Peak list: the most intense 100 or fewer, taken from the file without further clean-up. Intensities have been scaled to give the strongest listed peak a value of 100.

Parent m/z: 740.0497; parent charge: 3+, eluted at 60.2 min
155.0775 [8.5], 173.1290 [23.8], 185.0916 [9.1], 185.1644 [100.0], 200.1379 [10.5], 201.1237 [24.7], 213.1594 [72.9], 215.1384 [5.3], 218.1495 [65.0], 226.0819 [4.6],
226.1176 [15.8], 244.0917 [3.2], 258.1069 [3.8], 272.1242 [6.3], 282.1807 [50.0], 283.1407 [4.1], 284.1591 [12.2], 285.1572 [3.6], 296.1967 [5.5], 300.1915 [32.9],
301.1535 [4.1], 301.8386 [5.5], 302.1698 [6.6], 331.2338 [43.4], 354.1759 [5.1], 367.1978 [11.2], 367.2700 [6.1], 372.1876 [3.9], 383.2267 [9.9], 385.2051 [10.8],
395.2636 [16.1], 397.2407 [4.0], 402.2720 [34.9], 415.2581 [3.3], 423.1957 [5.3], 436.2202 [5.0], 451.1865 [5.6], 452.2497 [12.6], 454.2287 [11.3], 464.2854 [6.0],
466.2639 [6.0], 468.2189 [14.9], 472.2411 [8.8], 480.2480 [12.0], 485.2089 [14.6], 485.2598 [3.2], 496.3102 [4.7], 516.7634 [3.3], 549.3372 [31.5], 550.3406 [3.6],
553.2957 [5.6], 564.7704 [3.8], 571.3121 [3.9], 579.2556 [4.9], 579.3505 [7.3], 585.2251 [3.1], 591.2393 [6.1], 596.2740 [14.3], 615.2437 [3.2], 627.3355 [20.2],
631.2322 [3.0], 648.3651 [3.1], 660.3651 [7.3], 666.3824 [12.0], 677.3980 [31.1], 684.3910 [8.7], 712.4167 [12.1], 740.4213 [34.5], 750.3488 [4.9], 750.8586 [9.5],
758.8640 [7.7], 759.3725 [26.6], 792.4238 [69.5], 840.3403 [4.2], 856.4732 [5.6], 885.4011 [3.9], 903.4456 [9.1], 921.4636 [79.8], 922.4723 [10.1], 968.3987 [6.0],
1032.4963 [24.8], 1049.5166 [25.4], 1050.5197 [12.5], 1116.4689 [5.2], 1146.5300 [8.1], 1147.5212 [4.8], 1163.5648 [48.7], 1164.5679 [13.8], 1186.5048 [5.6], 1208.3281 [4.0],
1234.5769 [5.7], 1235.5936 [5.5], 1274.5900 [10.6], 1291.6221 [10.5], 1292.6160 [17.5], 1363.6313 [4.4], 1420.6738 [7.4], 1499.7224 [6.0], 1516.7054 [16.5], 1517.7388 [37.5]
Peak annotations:
  218.1495 y2
  331.2338 y3
  402.2720 y4
  549.3372 y5
  677.3980 y6
  792.4238 y7
  921.4636 y8
  1049.5166 y9
  1163.5648 y10
  1291.6221 y12
  758.8640 y15++
  903.4456 y18++
  213.1594 b2
  300.1915 b3
  856.4732 b9
  200.1379 y2-H2O
  201.1237 y2-NH3
  660.3651 y6-NH3
  1032.4963 y9-NH3
  1146.5300 y10-NH3
  1274.5900 y12-NH3
  1499.7224 y15-NH3
  750.3488 y15-NH3++
  282.1807 b3-H2O
  395.2636 b4-H2O
  496.3102 b5-H2O
  684.3910 b7-H2O
  185.1644 a2
  185.0916 int. SP
  215.1384 int. IT
  226.1176 int. PGA
  244.0917 int. DQ
  258.1069 int. QE
  283.1407 int. PGAG
  284.1591 int. SIT-H2O
  302.1698 int. SIT
  354.1759 int. PGAGA
  468.2189 int. PGAGAN
  550.3406 y5 13C
  922.4723 y8 13C
  1050.5197 y9 13C
  1164.5679 y10 13C
ID: VLSITTSPGAGANQEDQFALAK 0.99
Mods: none
Mass error: -0.2 ppm
Intensity explained: 66%
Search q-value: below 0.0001
From protein: MON2 protein (SMACR_03354, A0A8S8ZKV0)
Residues: 807-828
Species: Sordaria macrospora

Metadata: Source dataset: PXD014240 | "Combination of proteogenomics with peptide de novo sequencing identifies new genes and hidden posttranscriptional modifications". The sample was sourced from Sordaria macrospora. Experimental condition: strain: R19027 (wild type); genotype: wild type; genome: PRJNA391581; material: mycelium; time: 7 days; medium: BMM liquid medium; method: trypsin digestion, pH 8. The proteins had been digested by trypsin.